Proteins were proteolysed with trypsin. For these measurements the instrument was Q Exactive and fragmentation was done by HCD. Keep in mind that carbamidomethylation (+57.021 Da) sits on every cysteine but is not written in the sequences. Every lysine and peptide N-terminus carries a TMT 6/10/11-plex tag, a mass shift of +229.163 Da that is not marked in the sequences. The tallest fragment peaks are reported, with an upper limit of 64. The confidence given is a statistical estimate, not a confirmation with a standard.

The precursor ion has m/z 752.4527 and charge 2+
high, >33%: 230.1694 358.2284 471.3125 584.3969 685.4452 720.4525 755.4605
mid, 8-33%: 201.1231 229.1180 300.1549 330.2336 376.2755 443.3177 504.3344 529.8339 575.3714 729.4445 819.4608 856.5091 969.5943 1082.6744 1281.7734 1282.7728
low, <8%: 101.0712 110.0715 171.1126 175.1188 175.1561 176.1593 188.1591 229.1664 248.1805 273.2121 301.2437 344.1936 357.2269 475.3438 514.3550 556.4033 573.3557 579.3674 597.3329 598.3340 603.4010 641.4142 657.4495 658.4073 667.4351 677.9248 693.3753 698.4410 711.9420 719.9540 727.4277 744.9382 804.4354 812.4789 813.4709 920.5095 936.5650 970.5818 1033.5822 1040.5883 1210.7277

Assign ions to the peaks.
* 101.0712 = imm(Q)
* 230.1694 = whole tag
* 330.2336 = a1
* 358.2284 = b1
* 376.2755 = y1
* 443.3177 = a2
* 471.3125 = b2
* 504.3344 = y2
* 556.4033 = a3
* 575.3714 = y3
* 584.3969 = b3
* 657.4495 = a4
* 658.4073 = y4-64
* 667.4351 = b4-18
* 685.4452 = b4
* 720.4525 = parent-64^2
* 755.4605 = y5-64
* 819.4608 = y5
* 856.5091 = y6-64
* 920.5095 = y6
* 936.5650 = b7-64
* 969.5943 = y7-64
* 1033.5822 = y7
* 1082.6744 = y8-64

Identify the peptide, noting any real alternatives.
QILTPM[+15.9949]AQK, very high

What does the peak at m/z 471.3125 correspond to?
Ion: b2. m/z: 471.3125. Corresponds to the first 2 residues (QI), charge 1+.

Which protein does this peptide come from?
Pumilio homolog 3 (PUM3, Q15397), residues 311 to 319.

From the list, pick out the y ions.
y1, y2, y3, y5, y6 and y7.